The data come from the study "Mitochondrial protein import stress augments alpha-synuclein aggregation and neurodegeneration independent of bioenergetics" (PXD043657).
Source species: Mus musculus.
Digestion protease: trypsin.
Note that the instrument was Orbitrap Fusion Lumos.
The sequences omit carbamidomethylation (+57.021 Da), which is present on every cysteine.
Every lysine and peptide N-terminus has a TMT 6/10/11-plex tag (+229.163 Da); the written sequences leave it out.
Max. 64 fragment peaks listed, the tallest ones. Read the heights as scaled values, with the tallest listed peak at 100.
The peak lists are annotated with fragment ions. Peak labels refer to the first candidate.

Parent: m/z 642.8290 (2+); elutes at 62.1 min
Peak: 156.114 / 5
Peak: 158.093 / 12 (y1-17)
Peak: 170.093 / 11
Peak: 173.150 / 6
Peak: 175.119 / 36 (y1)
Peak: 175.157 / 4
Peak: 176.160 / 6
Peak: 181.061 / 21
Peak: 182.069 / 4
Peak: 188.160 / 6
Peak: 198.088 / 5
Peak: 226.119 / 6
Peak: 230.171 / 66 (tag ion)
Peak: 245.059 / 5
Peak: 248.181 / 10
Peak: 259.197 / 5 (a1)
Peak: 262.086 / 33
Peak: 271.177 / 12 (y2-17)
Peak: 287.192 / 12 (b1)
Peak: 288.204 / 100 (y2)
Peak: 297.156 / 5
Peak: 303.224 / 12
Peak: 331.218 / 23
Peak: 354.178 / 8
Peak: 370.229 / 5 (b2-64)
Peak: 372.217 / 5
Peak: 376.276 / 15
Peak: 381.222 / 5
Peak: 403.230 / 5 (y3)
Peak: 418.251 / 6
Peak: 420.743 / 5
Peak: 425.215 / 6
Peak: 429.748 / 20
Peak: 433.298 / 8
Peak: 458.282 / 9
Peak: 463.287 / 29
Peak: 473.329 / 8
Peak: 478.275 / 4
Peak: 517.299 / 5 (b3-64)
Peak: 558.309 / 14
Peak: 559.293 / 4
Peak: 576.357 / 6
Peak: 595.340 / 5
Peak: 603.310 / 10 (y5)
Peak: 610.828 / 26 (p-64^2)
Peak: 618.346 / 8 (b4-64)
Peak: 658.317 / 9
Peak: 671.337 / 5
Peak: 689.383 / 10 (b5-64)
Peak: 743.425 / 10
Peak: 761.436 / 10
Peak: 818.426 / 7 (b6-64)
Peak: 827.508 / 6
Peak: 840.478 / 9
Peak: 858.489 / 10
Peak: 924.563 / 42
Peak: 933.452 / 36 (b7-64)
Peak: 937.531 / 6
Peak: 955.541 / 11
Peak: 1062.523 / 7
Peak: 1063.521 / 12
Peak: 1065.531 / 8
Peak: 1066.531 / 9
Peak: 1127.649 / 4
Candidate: GM[Oxidation]FTAEDLR
Certainty: 0.99
Modifications: oxidation on M2; Elemental formula: C52[13C]4H90N13[15N]O18S; Monoisotopic mass: 1283.6383 Da; Bond coverage: 5 of 8; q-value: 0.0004; From protein: V-type proton ATPase subunit F (Atp6v1f, Q9D1K2); Residues: 111-119; Organism: Mus musculus; Neutral mass: 1283.643 Da